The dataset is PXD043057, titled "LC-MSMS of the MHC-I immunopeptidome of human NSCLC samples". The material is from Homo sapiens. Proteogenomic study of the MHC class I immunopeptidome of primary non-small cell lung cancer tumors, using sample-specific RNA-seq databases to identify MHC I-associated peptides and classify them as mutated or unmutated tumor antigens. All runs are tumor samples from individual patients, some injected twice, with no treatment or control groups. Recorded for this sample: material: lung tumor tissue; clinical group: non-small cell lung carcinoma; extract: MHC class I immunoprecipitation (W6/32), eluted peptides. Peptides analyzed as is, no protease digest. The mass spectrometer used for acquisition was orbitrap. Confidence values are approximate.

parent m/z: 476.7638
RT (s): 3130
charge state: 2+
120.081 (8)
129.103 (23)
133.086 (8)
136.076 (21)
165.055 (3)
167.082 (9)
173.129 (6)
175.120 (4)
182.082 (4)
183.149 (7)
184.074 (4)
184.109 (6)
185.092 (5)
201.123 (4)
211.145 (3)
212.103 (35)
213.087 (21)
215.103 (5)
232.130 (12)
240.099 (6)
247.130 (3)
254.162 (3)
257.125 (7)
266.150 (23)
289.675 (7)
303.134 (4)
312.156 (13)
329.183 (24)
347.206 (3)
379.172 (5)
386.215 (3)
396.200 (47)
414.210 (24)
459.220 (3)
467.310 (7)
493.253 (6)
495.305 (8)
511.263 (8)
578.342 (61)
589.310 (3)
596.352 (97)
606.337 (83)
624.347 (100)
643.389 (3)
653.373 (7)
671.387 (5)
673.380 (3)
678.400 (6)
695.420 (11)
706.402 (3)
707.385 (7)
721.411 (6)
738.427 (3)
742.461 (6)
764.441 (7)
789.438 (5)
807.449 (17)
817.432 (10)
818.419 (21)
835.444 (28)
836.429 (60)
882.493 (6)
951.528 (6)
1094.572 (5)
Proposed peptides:
* EQRPLPNV (99%)
PTMs: none; Formula: C41H69N13O13; Theoretical neutral mass: 951.5138 Da; Precursor mass error: -0.8 ppm; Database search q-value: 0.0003; Protein match: Uncharacterized protein C1orf198 (C1orf198, Q9H425); Order not shown by the fragments: E1-Q2
Explained peaks:
- PL-CO internal, 183.149
- PN-CO internal, 184.109
- PL internal, 211.145
- PN internal, 212.103
- y_2-NH3, 215.103
- y_2, 232.130
- b_2-H2O, 240.099
- b_4-H2O^2, 247.130
- RP internal, 254.162
- y_3-NH3, 312.156
- y_3, 329.183
- a_3, 386.215
- b_3-H2O, 396.200
- b_3, 414.210
- b_4-H2O, 493.253
- QRPL internal, 495.305
- b_4, 511.263
- a_5, 596.352
- b_5-H2O, 606.337
- b_5, 624.347
- y_6-NH3, 678.400
- y_6, 695.420
- a_7, 807.449
- b_7-H2O, 817.432
- b_7-NH3, 818.419
- b_7, 835.444